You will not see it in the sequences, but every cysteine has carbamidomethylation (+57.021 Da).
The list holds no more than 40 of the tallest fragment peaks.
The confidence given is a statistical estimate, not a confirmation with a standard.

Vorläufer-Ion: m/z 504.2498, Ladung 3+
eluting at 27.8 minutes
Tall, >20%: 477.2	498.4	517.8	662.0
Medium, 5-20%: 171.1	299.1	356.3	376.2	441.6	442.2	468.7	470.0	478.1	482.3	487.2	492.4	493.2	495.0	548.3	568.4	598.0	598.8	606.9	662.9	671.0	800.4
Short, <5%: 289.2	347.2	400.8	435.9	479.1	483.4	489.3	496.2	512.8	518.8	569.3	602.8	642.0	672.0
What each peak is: {"289.2": "y2 +NR", "376.2": "y3 +S", "477.2": "y4 +T", "548.3": "y5 +A", "512.8": "y9 2+", "606.9": "y11 2+ +GM", "671.0": "y12 2+ +Q", "171.1": "b2 +AV", "299.1": "b3 +Q", "487.2": "b5 +GM", "800.4": "b8 +ALE", "400.8": "b8 2+", "482.3": "b9 2+ +Y", "517.8": "b10 2+ +A", "568.4": "b11 2+ +T", "598.0": "y11-H2O 2+", "662.0": "y12-H2O 2+", "602.8": "b12-H2O 2+", "356.3": "b4 or y6 2+", "498.4": "parent-H2O 3+", "478.1": "y4 isotope"}
Top candidate: AVQGMALEYATSNR
Conf.: 99%
Mods: none; Calculated mass: 1509.7246 Da; Bonds covered: 8 of 13; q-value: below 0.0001

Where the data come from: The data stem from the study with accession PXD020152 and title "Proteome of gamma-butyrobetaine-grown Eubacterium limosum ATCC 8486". Sample from Eubacterium limosum. Recorded for this sample: strain: ATCC 8486; genome: CP019962.1; material: cells; treatment: gamma-butyrobetaine as growth substrate; dose: 50 mM; medium: defined anaerobic low salt medium. Digestion: trypsin. What were the spectra measured on? Orbitrap Fusion. The fragment scans are low resolution (about ±0.5 m/z).